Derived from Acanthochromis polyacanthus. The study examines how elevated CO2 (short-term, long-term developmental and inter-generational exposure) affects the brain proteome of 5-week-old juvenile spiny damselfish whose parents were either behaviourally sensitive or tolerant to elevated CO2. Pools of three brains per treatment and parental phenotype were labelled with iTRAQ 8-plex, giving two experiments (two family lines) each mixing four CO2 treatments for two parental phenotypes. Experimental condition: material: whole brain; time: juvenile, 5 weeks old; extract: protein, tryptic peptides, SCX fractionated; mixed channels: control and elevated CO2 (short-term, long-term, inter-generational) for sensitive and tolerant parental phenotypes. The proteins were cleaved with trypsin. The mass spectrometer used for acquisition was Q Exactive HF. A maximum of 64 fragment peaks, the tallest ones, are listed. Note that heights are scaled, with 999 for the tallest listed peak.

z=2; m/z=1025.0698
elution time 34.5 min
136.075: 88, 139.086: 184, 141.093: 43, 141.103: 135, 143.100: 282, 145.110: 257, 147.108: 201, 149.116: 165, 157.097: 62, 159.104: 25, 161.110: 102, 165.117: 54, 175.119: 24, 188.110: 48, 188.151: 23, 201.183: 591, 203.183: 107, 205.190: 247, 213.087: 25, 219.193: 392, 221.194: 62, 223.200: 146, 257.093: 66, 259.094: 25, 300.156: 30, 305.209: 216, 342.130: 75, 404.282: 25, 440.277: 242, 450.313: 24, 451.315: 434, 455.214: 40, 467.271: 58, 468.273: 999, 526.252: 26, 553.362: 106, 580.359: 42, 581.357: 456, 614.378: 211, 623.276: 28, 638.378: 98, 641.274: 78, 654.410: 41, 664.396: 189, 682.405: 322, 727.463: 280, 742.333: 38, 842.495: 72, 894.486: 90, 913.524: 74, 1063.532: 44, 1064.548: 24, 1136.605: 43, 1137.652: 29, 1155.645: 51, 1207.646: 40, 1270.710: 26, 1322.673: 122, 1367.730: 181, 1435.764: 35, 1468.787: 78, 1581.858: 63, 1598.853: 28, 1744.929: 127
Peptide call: (itraq8)-YITPDELADLYK(itraq8)
Reliability: confident
Runners-up: none in contention
Chemical formula: C81[13C]14H149N19[15N]2O28
Calculated mass: 2048.1291 Da
Mass error: -2.0 ppm
Share of listed intensity explained: 55%
Backbone bonds with an ion: 9 of 11
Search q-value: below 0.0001
Peaks accounted for:
* 136.075 = immonium Y
* 213.087 = int(PD)
* 300.156 = int(LAD)
* 305.209 = tag ion
* 342.130 = int(PDE)
* 440.277 = a1
* 451.315 = y1
* 455.214 = int(PDEL)
* 468.273 = b1
* 526.252 = int(PDELA)
* 553.362 = a2
* 581.357 = b2
* 614.378 = y2
* 641.274 = int(PDELAD)
* 654.410 = a3
* 664.396 = b3-H2O
* 682.405 = b3
* 727.463 = y3
* 842.495 = y4
* 894.486 = b5
* 913.524 = y5
* 1136.605 = b7
* 1137.652 = y7-H2O
* 1155.645 = y7
* 1207.646 = b8
* 1322.673 = b9
* 1367.730 = y9
* 1435.764 = b10
* 1468.787 = y10
* 1581.858 = y11